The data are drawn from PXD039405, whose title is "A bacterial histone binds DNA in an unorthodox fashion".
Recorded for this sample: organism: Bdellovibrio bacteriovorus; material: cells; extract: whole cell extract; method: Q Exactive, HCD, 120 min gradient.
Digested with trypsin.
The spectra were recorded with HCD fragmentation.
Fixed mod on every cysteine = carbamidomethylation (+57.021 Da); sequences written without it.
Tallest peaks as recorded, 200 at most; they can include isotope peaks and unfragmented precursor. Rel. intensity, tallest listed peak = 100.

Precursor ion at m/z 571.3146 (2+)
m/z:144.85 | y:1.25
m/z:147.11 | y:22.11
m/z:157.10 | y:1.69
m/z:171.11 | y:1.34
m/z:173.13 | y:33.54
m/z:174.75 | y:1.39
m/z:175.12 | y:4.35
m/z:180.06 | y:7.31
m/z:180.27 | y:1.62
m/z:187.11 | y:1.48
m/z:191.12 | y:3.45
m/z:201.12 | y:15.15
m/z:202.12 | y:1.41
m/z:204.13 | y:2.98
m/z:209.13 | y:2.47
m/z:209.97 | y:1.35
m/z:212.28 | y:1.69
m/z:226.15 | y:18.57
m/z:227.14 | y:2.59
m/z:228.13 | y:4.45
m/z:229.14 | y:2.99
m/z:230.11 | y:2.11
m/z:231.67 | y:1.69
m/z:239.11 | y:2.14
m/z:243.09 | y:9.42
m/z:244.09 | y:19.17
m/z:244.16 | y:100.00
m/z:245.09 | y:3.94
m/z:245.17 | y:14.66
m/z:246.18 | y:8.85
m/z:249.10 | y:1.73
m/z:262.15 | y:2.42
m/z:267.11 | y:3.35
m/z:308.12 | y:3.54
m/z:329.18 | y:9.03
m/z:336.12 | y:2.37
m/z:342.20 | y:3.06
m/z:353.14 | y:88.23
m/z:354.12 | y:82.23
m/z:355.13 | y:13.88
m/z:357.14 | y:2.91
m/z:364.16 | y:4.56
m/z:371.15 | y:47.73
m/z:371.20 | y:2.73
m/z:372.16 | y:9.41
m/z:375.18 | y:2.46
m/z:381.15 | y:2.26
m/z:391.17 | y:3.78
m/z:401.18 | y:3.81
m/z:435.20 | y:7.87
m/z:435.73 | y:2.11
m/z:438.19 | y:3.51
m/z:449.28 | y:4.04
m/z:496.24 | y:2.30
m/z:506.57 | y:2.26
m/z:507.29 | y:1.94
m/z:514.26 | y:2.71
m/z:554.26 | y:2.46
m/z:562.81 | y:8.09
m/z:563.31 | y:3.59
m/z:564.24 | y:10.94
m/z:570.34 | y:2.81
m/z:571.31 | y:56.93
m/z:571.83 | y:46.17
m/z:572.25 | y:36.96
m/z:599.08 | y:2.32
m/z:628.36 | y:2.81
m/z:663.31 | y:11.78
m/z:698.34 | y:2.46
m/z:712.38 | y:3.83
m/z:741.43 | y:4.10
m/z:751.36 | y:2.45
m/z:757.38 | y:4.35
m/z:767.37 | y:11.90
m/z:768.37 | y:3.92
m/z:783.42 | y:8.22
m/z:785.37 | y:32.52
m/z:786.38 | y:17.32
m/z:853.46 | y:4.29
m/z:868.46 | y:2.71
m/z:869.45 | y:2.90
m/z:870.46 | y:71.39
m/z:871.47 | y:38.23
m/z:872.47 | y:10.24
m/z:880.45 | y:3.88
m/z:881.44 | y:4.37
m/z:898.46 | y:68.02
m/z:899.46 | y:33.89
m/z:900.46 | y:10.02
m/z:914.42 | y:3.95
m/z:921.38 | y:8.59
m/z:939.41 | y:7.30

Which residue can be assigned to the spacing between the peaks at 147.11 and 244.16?
The distance between the peaks is 97.05, which fits the residue mass of proline (P), 97.05.

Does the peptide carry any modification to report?
No, there is none to report.

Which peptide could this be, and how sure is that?
EDRLPSSLPK
Estimated confidence: 99%

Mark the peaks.
  147.11 y1
  226.15 y2-H2O
  227.14 y2-NH3
  244.16 y2
  245.17 y2 iso1
  401.18 b3
  449.28 y8(2+)
  514.26 b4
  571.31 precursor(2+)
  628.36 y6
  698.34 b6
  757.38 a7
  767.37 b7-H2O
  768.37 b7-H2O iso1
  785.37 b7
  786.38 b7 iso1
  870.46 a8
  871.47 a8 iso1
  872.47 a8 iso2
  880.45 b8-H2O
  898.46 b8
  899.46 b8 iso1
  900.46 b8 iso2
Likely co-fragmented peptide: YHHLDDASIVEACGK (3+), giving y2 204.13, y3 364.16, y4 435.20, b3 438.19, y5 564.24, y6 663.31